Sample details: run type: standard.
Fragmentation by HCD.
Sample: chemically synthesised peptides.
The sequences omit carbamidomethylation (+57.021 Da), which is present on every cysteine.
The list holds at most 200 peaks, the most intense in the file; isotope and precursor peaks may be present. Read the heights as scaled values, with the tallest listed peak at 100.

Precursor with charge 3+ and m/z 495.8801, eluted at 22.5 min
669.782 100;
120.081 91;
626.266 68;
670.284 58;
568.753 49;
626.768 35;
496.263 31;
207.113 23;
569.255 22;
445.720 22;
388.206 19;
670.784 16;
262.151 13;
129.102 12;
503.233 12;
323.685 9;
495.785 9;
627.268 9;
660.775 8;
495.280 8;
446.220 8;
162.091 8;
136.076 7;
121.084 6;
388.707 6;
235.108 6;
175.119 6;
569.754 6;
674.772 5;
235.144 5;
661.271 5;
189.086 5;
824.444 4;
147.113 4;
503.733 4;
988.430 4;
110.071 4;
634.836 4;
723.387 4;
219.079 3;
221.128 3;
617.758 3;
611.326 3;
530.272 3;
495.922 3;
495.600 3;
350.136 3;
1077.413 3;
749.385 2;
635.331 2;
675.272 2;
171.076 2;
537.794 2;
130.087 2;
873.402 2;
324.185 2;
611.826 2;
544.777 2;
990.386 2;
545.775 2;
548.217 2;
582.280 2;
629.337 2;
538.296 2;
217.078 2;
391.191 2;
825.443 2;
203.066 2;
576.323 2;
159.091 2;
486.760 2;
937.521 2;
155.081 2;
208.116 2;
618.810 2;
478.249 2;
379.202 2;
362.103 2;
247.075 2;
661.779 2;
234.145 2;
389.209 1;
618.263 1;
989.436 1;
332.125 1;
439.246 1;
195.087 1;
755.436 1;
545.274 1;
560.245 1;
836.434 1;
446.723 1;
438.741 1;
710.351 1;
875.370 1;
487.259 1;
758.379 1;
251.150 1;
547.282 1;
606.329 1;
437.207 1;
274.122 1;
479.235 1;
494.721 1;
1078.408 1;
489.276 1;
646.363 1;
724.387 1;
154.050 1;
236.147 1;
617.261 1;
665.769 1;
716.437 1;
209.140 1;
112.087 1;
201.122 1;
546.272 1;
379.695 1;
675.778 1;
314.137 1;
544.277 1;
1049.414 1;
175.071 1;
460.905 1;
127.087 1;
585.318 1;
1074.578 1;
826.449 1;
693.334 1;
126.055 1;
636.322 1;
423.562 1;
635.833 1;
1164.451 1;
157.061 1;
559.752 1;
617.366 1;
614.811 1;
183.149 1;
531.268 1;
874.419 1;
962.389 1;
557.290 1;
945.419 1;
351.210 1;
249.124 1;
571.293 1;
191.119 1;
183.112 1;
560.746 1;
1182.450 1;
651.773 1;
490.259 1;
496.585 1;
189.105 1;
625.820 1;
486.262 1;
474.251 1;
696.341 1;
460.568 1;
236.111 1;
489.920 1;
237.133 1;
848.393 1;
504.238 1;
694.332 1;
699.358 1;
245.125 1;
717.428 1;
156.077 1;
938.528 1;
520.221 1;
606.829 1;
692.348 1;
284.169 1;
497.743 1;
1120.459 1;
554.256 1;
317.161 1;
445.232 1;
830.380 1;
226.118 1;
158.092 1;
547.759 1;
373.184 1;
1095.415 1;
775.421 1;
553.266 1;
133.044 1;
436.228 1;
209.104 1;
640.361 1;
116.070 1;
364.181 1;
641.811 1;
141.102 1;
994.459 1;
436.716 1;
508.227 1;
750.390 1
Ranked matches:
1. FSDMDDEVRESR [confident]
Modified residues: none | Calculated monoisotopic mass: 1484.6202 Da | Intensity explained: 72% | Order not shown by the fragments: V8-R9
Labelled peaks:
ion	m/z
y1	175.119
y2	262.151
y3	391.191
y5	646.363
y5(2+)	323.685
y6(2+)	388.206
y7(2+)	445.720
y8(2+)	503.233
y9(2+)	568.753
y10(2+)	626.266
y11(2+)	669.782
b2	235.108
b3	350.136
y1-NH3	158.092
y2-NH3	245.125
y3-H2O	373.184
y4-NH3	530.272
y5-NH3	629.337
y6-NH3	758.379
y6-H2O(2+)	379.202
y6-NH3(2+)	379.695
y7-NH3	873.402
y7-H2O(2+)	436.716
y7-NH3(2+)	437.207
y8-NH3	988.430
y9-H2O(2+)	559.752
y9-NH3(2+)	560.245
y10-H2O(2+)	617.261
y10-NH3(2+)	617.758
y11-H2O(2+)	660.775
b3-H2O	332.125
a2	207.113
internal-SD-CO	175.071
internal-SD	203.066
internal-DM-CO	219.079
internal-DM	247.075
internal-DMD	362.103
R-NH3 immonium	112.087
F immonium	120.081
F immonium M+1	121.084
a2 M+1	208.116
b2 M+1	236.111
y5(2+) M+1	324.185
y6(2+) M+1	388.707
y6(2+) M+2	389.209
y7(2+) M+1	446.220
y7(2+) M+2	446.723
y8(2+) M+1	503.733
y8(2+) M+2	504.238
y9-NH3(2+) M+1	560.746
y9(2+) M+1	569.255
y9(2+) M+2	569.754
y10-NH3(2+) M+1	618.263
y10(2+) M+1	626.768
y10(2+) M+2	627.268
y11-H2O(2+) M+1	661.271
y11-H2O(2+) M+2	661.779
y11(2+) M+1	670.284
y11(2+) M+2	670.784
y8-NH3 M+1	989.436